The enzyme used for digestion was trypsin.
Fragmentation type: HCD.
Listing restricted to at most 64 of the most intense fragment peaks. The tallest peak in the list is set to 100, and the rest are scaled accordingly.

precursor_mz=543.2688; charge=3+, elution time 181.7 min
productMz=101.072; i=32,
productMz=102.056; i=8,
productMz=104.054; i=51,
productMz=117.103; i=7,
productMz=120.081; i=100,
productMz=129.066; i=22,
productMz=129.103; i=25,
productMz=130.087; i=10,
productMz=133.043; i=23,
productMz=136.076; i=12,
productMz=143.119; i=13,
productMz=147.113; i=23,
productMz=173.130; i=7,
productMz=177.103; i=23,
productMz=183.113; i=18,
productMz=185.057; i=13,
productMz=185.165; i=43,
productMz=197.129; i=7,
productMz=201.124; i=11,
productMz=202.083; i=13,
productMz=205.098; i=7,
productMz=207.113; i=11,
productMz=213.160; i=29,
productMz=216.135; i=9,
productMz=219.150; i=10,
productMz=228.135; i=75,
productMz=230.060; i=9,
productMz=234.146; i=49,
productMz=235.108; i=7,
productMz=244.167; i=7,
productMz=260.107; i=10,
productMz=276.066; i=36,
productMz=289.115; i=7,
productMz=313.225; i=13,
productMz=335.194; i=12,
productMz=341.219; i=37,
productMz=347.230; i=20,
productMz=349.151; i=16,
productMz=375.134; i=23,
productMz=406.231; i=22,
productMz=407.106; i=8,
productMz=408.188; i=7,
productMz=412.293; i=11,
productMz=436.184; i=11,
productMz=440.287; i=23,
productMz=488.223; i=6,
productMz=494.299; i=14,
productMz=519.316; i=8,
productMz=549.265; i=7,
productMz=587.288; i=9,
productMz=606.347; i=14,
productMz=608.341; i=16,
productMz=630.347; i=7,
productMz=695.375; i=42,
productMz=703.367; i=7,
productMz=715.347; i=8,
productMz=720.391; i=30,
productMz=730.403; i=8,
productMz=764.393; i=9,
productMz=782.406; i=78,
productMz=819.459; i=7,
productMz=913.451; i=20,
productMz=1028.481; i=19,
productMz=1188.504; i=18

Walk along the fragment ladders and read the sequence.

The uncharged mass of the precursor at m/z 543.2688 (3+) is 1626.785 Da.

y series read C-terminus first; origin at water plus a proton (19.018):
y1 147.113: +128.095 = K
y2 234.146: +87.033 = S
y3 347.230: +113.084 = L/I
y4 494.299: +147.069 = F
y5 608.341: +114.042 = N
y6 695.375: +87.034 = S
y7 782.406: +87.031 = S
y8 913.451: +131.045 = M
y9 1028.481: +115.030 = D
y10 1188.504: +160.023 = C(+57.02)
Gap between the last y ion and the whole peptide (MH+): 439.29 = an open gap

The b series is read from the N-terminus and starts from a proton (1.007):
b 129.066: +128.059 = possibly Q, or A + G
b 228.135: +99.069 = V
b 341.219: +113.084 = L/I
b 440.287: +99.068 = V
b 715.347: +275.060 = possibly C(+57.02) + D

From these steps alone: <128.059>VLVC[Carbamidomethyl]DMSSNFLSK. Read L as L or I.

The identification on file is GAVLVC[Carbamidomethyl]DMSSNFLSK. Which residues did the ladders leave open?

128.059: GA, 128.059 by calculation
The whole peptide comes to 1626.775 Da, against 1626.785 measured.

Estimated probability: 99%
Matched peaks: 101.072 [a(2)+] | 104.054 [immonium M] | 120.081 [immonium F] | 129.066 [b(2)+] | 129.103 [y(1)-H2O+] | 130.087 [y(1)-NH3+] | 133.043 [immonium C(cam)] | 147.113 [y(1)+] | 173.130 [int. LS-CO] | 183.113 [int. LS-H2O] | 185.165 [int. VL-CO] | 201.124 [int. LS] | 202.083 [int. SN] | 213.160 [int. VL] | 216.135 [y(2)-H2O+] | 228.135 [b(3)+] | 234.146 [y(2)+] | 260.107 [int. VC[Carbamidomethyl]] | 276.066 [int. C[Carbamidomethyl]D] | 289.115 [int. SSN] | 313.225 [a(4)+] | 341.219 [b(4)+] | 347.230 [y(3)+] | 349.151 [int. SNF] | 375.134 [int. VC[Carbamidomethyl]D] | 407.106 [int. C[Carbamidomethyl]DM] | 412.293 [a(5)+] | 436.184 [int. SSNF] | 440.287 [b(5)+] | 494.299 [y(4)+] | 608.341 [y(5)+] | 695.375 [y(6)+] | 715.347 [b(7)+] | 764.393 [y(7)-H2O+] | 782.406 [y(7)+] | 913.451 [y(8)+] | 1028.481 [y(9)+] | 1188.504 [y(10)+]